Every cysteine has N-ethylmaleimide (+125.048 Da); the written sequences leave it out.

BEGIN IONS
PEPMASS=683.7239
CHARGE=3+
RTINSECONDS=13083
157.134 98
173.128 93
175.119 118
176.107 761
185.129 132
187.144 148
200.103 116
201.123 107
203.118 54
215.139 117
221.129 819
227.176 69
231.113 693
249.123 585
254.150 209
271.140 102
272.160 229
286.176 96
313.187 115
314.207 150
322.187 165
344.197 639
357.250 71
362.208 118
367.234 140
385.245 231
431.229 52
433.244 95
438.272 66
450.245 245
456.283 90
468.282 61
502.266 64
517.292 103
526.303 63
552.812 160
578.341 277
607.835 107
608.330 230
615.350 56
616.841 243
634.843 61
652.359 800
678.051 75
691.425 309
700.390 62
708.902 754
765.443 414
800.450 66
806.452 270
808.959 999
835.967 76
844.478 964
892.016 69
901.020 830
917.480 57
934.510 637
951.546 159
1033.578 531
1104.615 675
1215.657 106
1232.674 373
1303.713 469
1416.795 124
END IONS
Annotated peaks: y14(2+) at 808.96, y15(2+) at 844.48, y16(2+) at 901.02, a2 at 221.13, y11(2+) at 652.36, y12(2+) at 708.90, b2-18 at 231.11, y9 at 1104.62, b3-18 at 344.20, y7 at 934.51, b2 at 249.12, y8 at 1033.58, y11 at 1303.71, y13(2+) at 765.44, y10 at 1232.67, y5 at 691.43, y4 at 578.34, y6 at 806.45, y3 at 450.25, y10(2+) at 616.84, internal LASL at 385.25, y10-17(2+) at 608.33, internal LAS at 272.16, internal LAS-18 at 254.15, y2 at 322.19, y9(2+) at 552.81, y17(2+) at 951.55, internal SLL at 314.21, internal TL-28 at 187.14, internal LA at 185.13, y12 at 1416.80, b3 at 362.21, y1 at 175.12, internal TL at 215.14, internal AQ at 200.10, internal LAQ at 313.19, y10-18(2+) at 607.84, internal SL at 201.12, y10-17 at 1215.66, y8(2+) at 517.29, internal AQA at 271.14, internal LA-28 at 157.13, internal TLA at 286.18, b4 at 433.24, internal SL-28 at 173.13, y15-17(2+) at 835.97, precursor-17(3+) at 678.05, internal LL at 227.18, y16-18(2+) at 892.02, b5-18 at 502.27, y12-17(2+) at 700.39, y7-17 at 917.48, b6-18 at 615.35
Call: FTLASLLAQAVQDIKQFR [very high, 99%]
Theoretical neutral mass: 2048.1419 Da | Precursor mass error: +3.9 ppm | Matched intensity: 91% | Backbone bonds with an ion: 17 of 17 | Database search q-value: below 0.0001 | Source protein: Dynein heavy chain, cytoplasmic (Dhc64C, P37276) | Species: Drosophila melanogaster | Residues whose order the peaks leave open: none

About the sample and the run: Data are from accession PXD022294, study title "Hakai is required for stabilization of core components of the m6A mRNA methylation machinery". Derived from Drosophila melanogaster. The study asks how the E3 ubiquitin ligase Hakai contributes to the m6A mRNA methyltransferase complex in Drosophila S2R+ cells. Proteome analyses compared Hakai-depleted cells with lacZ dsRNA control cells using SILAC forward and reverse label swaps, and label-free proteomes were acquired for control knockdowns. Recorded for this sample: strain: S2R+; material: cells; genotype: control knockdown (lacZ dsRNA). Cleaved with trypsin. The fragmentation method was HCD, and the measurements were made on Q Exactive Plus.